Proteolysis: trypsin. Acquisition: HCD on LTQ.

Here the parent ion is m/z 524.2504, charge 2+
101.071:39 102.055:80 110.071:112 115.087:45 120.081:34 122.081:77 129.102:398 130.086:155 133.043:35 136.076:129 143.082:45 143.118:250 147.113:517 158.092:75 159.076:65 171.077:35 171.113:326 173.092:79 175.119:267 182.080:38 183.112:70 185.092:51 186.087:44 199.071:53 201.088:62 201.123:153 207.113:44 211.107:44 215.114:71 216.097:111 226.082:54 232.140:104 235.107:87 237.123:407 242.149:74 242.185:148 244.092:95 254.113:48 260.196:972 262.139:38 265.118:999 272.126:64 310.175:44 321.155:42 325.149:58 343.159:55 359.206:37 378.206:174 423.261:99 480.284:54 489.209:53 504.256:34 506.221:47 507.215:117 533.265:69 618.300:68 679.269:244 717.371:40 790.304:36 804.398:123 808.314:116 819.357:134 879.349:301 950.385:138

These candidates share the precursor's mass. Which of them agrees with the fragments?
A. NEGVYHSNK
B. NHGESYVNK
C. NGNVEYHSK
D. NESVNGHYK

Answer: D, NESVNGHYK.

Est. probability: 90%
Labelled peaks:
Imm-E 102.055
Imm-H 110.071
y1-18 129.102
y1-17 130.086
Imm-Y 136.076
y1 147.113
a2 216.097
b2-18 226.082
b2 244.092
y2 310.175
y4 504.256
y5 618.300
y6 717.371
y7 804.398
Further peaks fit a co-eluting peptide: VAAEGDEC[+57.0215]AK (2+, m/z 525.23): b2 171.113, b3 242.149, y6 679.269, y7 808.314, y8 879.349, y9 950.385